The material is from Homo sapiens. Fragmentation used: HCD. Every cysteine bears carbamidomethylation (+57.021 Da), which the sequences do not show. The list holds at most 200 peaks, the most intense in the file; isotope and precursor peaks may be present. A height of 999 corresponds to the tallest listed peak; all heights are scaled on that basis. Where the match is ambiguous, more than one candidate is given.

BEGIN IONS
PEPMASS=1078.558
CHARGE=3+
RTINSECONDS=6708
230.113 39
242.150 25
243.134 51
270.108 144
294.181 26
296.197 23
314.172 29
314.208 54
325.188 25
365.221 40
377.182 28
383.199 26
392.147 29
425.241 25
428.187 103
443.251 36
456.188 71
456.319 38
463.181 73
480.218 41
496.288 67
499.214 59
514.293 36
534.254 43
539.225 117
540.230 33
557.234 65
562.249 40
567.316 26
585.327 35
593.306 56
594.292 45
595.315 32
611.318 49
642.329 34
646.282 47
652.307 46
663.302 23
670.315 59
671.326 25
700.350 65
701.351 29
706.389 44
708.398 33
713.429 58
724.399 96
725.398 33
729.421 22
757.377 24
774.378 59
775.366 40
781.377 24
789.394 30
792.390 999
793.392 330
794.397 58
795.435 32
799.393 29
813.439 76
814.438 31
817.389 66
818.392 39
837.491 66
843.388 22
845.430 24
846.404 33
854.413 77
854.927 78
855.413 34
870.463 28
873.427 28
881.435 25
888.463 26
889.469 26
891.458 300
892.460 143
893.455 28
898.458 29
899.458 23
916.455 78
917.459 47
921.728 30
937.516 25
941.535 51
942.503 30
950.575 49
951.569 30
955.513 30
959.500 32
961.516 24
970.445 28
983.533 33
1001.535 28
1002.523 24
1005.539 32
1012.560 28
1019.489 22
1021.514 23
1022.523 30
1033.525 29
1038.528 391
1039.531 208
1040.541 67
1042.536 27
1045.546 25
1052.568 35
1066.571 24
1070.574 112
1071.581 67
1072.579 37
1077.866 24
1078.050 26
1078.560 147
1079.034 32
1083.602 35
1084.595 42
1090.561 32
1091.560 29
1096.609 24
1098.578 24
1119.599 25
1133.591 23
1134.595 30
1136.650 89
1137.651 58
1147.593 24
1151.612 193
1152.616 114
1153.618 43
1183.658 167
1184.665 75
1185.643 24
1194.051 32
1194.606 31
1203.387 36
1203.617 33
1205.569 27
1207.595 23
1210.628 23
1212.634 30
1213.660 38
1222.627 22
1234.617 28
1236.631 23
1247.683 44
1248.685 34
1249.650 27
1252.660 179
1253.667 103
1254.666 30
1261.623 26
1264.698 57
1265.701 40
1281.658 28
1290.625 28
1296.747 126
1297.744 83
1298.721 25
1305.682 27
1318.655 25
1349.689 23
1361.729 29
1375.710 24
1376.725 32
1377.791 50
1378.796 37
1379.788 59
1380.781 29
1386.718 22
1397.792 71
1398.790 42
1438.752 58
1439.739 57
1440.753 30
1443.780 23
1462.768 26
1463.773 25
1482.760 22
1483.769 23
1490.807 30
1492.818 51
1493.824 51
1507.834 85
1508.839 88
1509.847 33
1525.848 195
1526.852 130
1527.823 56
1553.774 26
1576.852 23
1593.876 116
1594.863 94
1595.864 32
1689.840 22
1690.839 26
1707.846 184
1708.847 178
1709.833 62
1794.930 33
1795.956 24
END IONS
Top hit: SLLEAADLKELLTQPGDWTLFVPTNDAFK via the M+1 peak (prob. 85%)
Mods: none
Theoretical neutral mass: 3231.6703 Da
Share of listed intensity explained: 58%
Precursor neutral mass: 3232.652 Da (M+1 peak)
Residues whose order the peaks leave open: S1-L3, P15-G16, P23-T24, N25-D26, F28-K29
Assigned peaks: 230.113 internal TQ, 243.134 internal LE, 270.108 internal PGD, 294.181 y2, 296.197 b3-H2O, 314.172 internal LEA, 314.208 b3, 365.221 y3, 425.241 b4-H2O, 443.251 b4, 456.188 internal PGDW, 499.214 internal PTNDA, 514.293 b5, 557.234 internal PGDWT, 567.316 b6-H2O, 585.327 b6, 594.292 y5, 646.282 internal PTNDAF, 700.350 b7, 701.351 b7 iso1, 774.378 y7-H2O, 775.366 y7-NH3, 792.390 y7, 793.392 y7 iso1, 794.397 y7 iso2, 795.435 b8-H2O, 813.439 b8, 814.438 b8 iso1, 845.430 y15-H2O^2, 854.413 y15^2, 891.458 y8, 892.460 y8 iso1, 941.535 b9, 1021.514 y9-NH3, 1022.523 y9-NH3 iso1, 1038.528 y9, 1039.531 y9 iso1, 1040.541 y9 iso2, 1052.568 b10-H2O, 1070.574 b10, 1071.581 b10 iso1, 1072.579 b10 iso2, 1133.591 y10-H2O, 1134.595 y10-NH3, 1151.612 y10, 1152.616 y10 iso1, 1153.618 y10 iso2, 1183.658 b11, 1184.665 b11 iso1, 1210.628 y21^2, 1212.634 b22-NH3^2, 1252.660 y11, 1253.667 y11 iso1, 1254.666 y11 iso2, 1296.747 b12, 1297.744 b12 iso1, 1379.788 b13-H2O, 1380.781 b13-H2O iso1, 1386.718 y25-H2O^2, 1397.792 b13, 1398.790 b13 iso1, 1438.752 y12, 1507.834 b14-H2O, 1508.839 b14-NH3, 1509.847 b14-NH3 iso1, 1525.848 b14, 1526.852 b14 iso1, 1553.774 y13, 1689.840 y15-H2O, 1690.839 y15-H2O iso1, 1707.846 y15, 1708.847 y15 iso1, 1794.930 b17